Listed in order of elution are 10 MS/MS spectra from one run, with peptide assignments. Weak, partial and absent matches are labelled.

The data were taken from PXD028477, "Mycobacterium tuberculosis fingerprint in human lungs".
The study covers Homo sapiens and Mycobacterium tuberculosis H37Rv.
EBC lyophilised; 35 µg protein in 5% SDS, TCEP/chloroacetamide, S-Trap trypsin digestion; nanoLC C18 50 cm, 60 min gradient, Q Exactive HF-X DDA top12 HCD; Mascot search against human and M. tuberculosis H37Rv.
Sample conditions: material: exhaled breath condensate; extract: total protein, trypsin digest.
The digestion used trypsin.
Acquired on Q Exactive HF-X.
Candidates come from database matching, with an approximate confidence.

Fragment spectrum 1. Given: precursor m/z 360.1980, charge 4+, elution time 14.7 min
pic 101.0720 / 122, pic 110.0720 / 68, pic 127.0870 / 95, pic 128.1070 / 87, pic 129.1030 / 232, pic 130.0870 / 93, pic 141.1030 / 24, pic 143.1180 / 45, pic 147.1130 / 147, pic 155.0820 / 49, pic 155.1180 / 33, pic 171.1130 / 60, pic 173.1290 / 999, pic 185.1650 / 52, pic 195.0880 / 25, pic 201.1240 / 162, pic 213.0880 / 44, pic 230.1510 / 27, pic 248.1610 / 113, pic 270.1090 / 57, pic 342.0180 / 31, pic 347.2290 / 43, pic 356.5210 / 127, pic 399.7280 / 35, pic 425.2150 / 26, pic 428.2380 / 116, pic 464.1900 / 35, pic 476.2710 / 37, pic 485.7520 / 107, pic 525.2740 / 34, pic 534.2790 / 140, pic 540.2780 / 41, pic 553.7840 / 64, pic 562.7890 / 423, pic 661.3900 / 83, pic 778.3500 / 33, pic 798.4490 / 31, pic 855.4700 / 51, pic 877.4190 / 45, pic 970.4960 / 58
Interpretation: TVIGPDGHK(+57.02)EVTK [moderate]
Precursor neutral mass: 1436.763 Da
Peaks accounted for:
* 110.0720 = imm. H
* 127.0870 = GP-CO internal
* 129.1030 = y1-H2O
* 130.0870 = y1-NH3
* 143.1180 = IG-CO internal
* 147.1130 = y1
* 155.0820 = GP internal
* 171.1130 = IG internal
* 173.1290 = a2
* 195.0880 = GH internal
* 201.1240 = b2
* 213.0880 = PD internal
* 230.1510 = y2-H2O
* 248.1610 = y2
* 270.1090 = GPD internal
* 347.2290 = y3
* 356.5210 = y9³⁺
* 399.7280 = y6²⁺
* 428.2380 = y7²⁺
* 476.2710 = y4
* 485.7520 = y8²⁺
* 525.2740 = y9-H2O²⁺
* 534.2790 = y9²⁺
* 553.7840 = y10-H2O²⁺
* 562.7890 = y10²⁺
* 661.3900 = y5
* 798.4490 = y6
* 855.4700 = y7
* 970.4960 = y8

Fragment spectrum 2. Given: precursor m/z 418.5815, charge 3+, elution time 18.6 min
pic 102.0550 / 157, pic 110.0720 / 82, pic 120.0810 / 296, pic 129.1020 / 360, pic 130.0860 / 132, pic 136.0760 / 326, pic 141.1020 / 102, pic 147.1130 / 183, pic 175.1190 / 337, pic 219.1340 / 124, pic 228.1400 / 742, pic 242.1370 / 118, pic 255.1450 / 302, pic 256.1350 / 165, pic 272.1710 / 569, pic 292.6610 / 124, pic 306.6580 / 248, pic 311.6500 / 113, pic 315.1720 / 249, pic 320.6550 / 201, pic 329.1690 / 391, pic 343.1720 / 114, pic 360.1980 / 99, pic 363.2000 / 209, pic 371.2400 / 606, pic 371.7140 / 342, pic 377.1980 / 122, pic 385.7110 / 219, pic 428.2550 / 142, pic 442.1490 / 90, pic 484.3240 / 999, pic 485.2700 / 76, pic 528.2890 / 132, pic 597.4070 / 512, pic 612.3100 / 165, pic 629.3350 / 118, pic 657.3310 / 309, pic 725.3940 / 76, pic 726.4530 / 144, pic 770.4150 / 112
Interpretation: RGEK(+57.02)ELLVPR [moderate]
Precursor neutral mass: 1252.723 Da
Peaks accounted for:
* 102.0550 = imm. E
* 175.1190 = y1
* 255.1450 = y2-NH3
* 256.1350 = b4-NH3²⁺
* 272.1710 = y2
* 320.6550 = b5-NH3²⁺
* 329.1690 = b5²⁺
* 343.1720 = b3
* 371.2400 = y3
* 377.1980 = b6-NH3²⁺
* 385.7110 = b6²⁺
* 484.3240 = y4
* 528.2890 = b4
* 597.4070 = y5
* 629.3350 = a5
* 657.3310 = b5
* 726.4530 = y6
* 770.4150 = b6

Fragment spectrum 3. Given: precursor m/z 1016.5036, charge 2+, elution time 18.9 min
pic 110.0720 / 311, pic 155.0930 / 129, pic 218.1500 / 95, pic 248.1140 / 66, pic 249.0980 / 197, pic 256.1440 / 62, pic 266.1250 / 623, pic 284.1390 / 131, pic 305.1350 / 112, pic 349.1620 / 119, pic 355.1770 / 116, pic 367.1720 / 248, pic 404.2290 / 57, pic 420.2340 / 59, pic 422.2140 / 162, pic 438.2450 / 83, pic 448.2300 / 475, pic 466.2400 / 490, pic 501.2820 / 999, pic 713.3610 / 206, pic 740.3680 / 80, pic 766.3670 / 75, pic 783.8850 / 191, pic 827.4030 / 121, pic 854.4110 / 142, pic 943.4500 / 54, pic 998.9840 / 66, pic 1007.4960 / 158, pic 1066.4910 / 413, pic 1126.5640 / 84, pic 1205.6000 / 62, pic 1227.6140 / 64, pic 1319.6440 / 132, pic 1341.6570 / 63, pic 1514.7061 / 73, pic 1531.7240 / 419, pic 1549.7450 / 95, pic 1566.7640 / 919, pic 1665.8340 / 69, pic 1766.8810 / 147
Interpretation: HQTVPQNTGGK(+57.02)NPDPWAK [moderate]
Precursor neutral mass: 2030.993 Da
Peaks accounted for:
* 110.0720 = imm. H
* 218.1500 = y2
* 248.1140 = b2-H2O
* 249.0980 = b2-NH3
* 256.1440 = PW-CO internal
* 266.1250 = b2
* 284.1390 = PW internal
* 349.1620 = b3-H2O
* 355.1770 = PWA internal
* 367.1720 = b3
* 404.2290 = y3
* 438.2450 = a4
* 448.2300 = b4-H2O
* 466.2400 = b4
* 501.2820 = y4
* 713.3610 = y6
* 766.3670 = b14²⁺
* 783.8850 = y14²⁺
* 827.4030 = y7
* 943.4500 = b17²⁺
* 1007.4960 = precursor-H2O²⁺
* 1126.5640 = y10
* 1205.6000 = b11
* 1227.6140 = y11
* 1319.6440 = b12
* 1341.6570 = y12
* 1514.7061 = b14-NH3
* 1531.7240 = b14
* 1549.7450 = y14-NH3
* 1566.7640 = y14
* 1665.8340 = y15
* 1766.8810 = y16

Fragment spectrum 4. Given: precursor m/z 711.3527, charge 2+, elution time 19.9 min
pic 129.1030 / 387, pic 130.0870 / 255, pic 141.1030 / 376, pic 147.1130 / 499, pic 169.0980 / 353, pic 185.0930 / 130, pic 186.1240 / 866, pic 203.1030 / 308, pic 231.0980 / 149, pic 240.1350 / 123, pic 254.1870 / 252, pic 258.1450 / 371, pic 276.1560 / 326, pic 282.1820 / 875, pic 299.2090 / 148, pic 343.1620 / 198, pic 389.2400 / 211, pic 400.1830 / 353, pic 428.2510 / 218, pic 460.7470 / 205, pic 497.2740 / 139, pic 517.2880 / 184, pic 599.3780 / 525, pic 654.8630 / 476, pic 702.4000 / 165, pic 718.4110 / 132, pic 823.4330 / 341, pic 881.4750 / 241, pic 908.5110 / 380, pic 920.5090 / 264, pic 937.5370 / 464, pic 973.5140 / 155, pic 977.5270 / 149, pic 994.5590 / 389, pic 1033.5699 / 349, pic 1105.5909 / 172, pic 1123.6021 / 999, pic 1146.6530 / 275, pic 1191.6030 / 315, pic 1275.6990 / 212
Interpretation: TEGD(-18.01)GVYTLNDKK [very low]
Precursor neutral mass: 1420.691 Da
Peaks accounted for:
* 129.1030 = y1-H2O
* 130.0870 = y1-NH3
* 147.1130 = y1
* 203.1030 = a2
* 231.0980 = b2
* 718.4110 = y6
* 881.4750 = y7
* 1191.6030 = y11

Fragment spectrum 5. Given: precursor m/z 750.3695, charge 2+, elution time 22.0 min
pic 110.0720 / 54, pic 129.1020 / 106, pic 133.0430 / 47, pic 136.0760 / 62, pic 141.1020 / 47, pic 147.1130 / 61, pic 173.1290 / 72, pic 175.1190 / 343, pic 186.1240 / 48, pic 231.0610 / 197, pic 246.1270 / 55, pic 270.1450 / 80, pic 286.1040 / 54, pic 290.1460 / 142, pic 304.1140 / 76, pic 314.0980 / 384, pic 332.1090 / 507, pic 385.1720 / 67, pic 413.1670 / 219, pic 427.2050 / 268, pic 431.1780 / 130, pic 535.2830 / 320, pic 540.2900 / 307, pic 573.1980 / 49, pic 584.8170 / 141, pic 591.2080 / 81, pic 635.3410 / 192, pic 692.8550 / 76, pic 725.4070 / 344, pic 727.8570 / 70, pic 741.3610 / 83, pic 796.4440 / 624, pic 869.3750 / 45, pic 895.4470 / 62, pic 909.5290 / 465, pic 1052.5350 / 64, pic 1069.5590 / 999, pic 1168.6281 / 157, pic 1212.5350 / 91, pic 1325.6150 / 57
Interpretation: DDTVC(+57.02)LAK(+57.02)LHDR [high]
Molecular formula: C61H102N20O22S
Theoretical neutral mass: 1498.7198 Da
Bond coverage: 11 of 11
Protein match: Serotransferrin (TF, P02787)
Precursor neutral mass: 1498.724 Da
Peaks accounted for:
* 110.0720 = imm. H
* 133.0430 = imm. C(cam)
* 175.1190 = y1
* 231.0610 = b2
* 290.1460 = y2
* 304.1140 = a3
* 314.0980 = b3-H2O
* 332.1090 = b3
* 413.1670 = b4-H2O
* 427.2050 = y3
* 431.1780 = b4
* 535.2830 = y8²⁺
* 540.2900 = y4
* 573.1980 = b5-H2O
* 584.8170 = y9²⁺
* 591.2080 = b5
* 635.3410 = y10²⁺
* 692.8550 = y11²⁺
* 725.4070 = y5
* 741.3610 = precursor-H2O²⁺
* 796.4440 = y6
* 909.5290 = y7
* 1052.5350 = y8-NH3
* 1069.5590 = y8
* 1168.6281 = y9
* 1325.6150 = b11

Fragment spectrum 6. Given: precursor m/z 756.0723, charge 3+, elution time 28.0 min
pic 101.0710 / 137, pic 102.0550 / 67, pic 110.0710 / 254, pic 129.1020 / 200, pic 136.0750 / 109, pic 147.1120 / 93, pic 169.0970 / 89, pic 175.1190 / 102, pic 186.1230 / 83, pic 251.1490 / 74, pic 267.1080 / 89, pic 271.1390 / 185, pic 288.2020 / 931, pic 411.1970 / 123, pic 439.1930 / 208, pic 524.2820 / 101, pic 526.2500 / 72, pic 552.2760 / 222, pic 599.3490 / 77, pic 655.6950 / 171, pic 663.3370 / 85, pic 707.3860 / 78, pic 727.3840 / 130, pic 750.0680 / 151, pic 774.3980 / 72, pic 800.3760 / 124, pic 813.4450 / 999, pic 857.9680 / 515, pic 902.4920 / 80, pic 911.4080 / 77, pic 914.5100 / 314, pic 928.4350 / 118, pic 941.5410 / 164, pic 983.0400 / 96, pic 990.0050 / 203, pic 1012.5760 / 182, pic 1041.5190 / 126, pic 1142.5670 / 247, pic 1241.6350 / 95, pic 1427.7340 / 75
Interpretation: ATEHLSTLSEK(+57.02)AKPALEDLR [high]
Molecular formula: C97H164N28O34
Theoretical neutral mass: 2265.1965 Da
Bond coverage: 10 of 19
Protein match: Apolipoprotein A-I (APOA1, P02647)
Precursor neutral mass: 2265.195 Da
Peaks accounted for:
* 102.0550 = imm. E
* 110.0710 = imm. H
* 169.0970 = PA internal
* 175.1190 = y1
* 251.1490 = HL internal
* 267.1080 = EH internal
* 288.2020 = y2
* 411.1970 = a4
* 439.1930 = b4
* 524.2820 = a5
* 526.2500 = b10-H2O²⁺
* 552.2760 = b5
* 599.3490 = y10²⁺
* 655.6950 = y17³⁺
* 663.3370 = b12²⁺
* 707.3860 = y12²⁺
* 727.3840 = b13²⁺
* 750.0680 = precursor-H2O³⁺
* 813.4450 = y7
* 857.9680 = y15²⁺
* 914.5100 = y16²⁺
* 941.5410 = y8
* 983.0400 = y17²⁺
* 990.0050 = b18²⁺
* 1012.5760 = y9

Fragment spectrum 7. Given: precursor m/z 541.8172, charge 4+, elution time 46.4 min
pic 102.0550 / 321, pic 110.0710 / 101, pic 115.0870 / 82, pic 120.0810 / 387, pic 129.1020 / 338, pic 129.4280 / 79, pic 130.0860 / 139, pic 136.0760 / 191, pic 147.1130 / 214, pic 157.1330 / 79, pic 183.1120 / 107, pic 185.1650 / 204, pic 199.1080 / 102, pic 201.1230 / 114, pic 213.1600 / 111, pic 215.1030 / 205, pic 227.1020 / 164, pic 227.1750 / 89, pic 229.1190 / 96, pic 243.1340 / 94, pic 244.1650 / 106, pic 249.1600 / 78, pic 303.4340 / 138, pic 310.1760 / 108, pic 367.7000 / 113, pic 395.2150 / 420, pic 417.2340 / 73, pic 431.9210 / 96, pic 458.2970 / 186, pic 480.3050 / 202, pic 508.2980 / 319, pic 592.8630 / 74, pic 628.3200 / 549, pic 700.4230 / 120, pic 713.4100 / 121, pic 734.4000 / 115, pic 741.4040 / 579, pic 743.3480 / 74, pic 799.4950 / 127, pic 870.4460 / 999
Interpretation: RTHLPEVFLSK(+57.02)VLEPTLK [moderate]
Precursor neutral mass: 2163.240 Da
Peaks accounted for:
* 102.0550 = imm. E
* 110.0710 = imm. H
* 120.0810 = imm. F
* 129.1020 = y1-H2O
* 130.0860 = y1-NH3
* 147.1130 = y1
* 367.7000 = b6²⁺
* 395.2150 = b3
* 417.2340 = b7²⁺
* 458.2970 = y4
* 480.3050 = a4
* 508.2980 = b4
* 592.8630 = y10²⁺
* 700.4230 = y6
* 734.4000 = b6
* 799.4950 = y7

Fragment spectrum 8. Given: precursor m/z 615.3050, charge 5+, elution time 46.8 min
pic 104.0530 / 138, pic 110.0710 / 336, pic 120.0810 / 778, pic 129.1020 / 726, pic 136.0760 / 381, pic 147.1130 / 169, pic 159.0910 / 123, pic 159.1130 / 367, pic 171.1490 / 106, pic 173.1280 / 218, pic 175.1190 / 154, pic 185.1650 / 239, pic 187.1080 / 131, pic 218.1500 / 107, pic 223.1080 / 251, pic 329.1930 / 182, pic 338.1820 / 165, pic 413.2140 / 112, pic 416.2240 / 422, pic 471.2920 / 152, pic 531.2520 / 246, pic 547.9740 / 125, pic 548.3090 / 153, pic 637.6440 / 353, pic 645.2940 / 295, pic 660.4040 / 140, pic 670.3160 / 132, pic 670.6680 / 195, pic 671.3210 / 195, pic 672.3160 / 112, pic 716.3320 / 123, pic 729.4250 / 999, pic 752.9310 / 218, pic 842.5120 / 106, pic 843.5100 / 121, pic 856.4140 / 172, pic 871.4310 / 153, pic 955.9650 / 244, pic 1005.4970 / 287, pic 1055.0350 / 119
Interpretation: SYWK(+57.02)ALGISPFHEHAEVVFTANDSGPR [very low]; else SYWKALGISPFHEH(+57.02)AEVVFTANDSGPR [very low]; else SYWKALGISPFH(+57.02)EHAEVVFTANDSGPR [very low]
Precursor neutral mass: 3071.489 Da
Peaks accounted for under the best match:
* 110.0710 = imm. H
* 120.0810 = imm. F
* 136.0760 = imm. Y
* 159.0910 = imm. W
* 175.1190 = y1
* 223.1080 = a2
* 329.1930 = y3
* 416.2240 = y4
* 531.2520 = y5
* 637.6440 = b16³⁺
* 645.2940 = y6
* 670.6680 = b17³⁺
* 716.3320 = y7
* 955.9650 = b16²⁺
* 1005.4970 = b17²⁺
* 1055.0350 = b18²⁺

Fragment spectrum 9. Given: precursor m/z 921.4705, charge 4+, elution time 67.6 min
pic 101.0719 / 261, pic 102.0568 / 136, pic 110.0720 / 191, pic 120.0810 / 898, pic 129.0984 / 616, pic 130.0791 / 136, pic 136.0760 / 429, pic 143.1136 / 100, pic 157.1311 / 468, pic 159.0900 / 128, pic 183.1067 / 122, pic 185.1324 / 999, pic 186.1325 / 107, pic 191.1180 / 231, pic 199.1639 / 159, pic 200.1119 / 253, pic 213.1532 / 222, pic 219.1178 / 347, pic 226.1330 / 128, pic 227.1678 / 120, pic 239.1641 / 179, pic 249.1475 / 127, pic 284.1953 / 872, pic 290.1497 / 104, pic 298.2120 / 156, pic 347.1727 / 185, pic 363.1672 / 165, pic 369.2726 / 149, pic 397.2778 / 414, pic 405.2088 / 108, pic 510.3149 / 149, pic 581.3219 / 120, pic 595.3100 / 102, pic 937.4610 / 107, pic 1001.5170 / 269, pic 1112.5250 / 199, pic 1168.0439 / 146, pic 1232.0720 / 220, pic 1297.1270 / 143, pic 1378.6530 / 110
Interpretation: ALVLIAFAQYLQQC(+119.00)PFEDHVKLVNEVTEFAK [low]
Precursor neutral mass: 3681.853 Da
Peaks accounted for:
* 101.0719 = imm. Q
* 110.0720 = imm. H
* 120.0810 = imm. F
* 136.0760 = imm. Y
* 157.1311 = a2
* 284.1953 = b3
* 290.1497 = AFA internal
* 298.2120 = LIA internal
* 347.1727 = FAQ internal
* 363.1672 = AQY internal
* 397.2778 = b4
* 595.3100 = y5
* 937.4610 = y8
* 1001.5170 = y17²⁺
* 1112.5250 = y18²⁺
* 1168.0439 = y19-NH3²⁺
* 1232.0720 = y20-NH3²⁺
* 1297.1270 = y21²⁺
* 1378.6530 = y22²⁺

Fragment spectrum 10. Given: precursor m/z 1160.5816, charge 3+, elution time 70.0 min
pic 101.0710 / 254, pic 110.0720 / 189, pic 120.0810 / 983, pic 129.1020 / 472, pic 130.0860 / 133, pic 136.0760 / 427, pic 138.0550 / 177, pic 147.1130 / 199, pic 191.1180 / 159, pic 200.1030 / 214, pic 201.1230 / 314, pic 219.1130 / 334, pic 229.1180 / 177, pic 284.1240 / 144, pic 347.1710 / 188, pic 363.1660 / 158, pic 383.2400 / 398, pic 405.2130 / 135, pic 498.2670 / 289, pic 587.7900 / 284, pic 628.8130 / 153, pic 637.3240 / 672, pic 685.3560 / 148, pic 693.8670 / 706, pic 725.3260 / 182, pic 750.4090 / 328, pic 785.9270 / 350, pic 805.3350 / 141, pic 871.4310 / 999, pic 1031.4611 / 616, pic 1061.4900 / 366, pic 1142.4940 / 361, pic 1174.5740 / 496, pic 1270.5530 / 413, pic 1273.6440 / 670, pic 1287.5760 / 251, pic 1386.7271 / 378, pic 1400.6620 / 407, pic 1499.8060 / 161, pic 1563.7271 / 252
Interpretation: DLGEENFK(+57.02)ALVLIAFAQYLQQC(+57.02)PFEDHVK [moderate]
Precursor neutral mass: 3478.723 Da
Peaks accounted for:
* 101.0710 = imm. Q
* 110.0720 = imm. H
* 120.0810 = imm. F
* 129.1020 = y1-H2O
* 130.0860 = y1-NH3
* 136.0760 = imm. Y
* 147.1130 = y1
* 191.1180 = AF-CO internal
* 200.1030 = AQ internal
* 201.1230 = a2
* 219.1130 = AF internal
* 229.1180 = b2
* 347.1710 = FAQ internal
* 363.1660 = AQY internal
* 383.2400 = y3
* 405.2130 = QYL internal
* 498.2670 = y4
* 587.7900 = b10²⁺
* 628.8130 = b11-NH3²⁺
* 637.3240 = b11²⁺
* 685.3560 = b12-NH3²⁺
* 693.8670 = b12²⁺
* 725.3260 = PFEDHV internal
* 750.4090 = b13²⁺
* 785.9270 = b14²⁺
* 805.3350 = b7
* 871.4310 = y7
* 1031.4611 = y8
* 1061.4900 = b9
* 1142.4940 = y9-NH3
* 1174.5740 = b10
* 1270.5530 = y10-NH3
* 1273.6440 = b11
* 1287.5760 = y10
* 1386.7271 = b12
* 1400.6620 = y11
* 1499.8060 = b13
* 1563.7271 = y12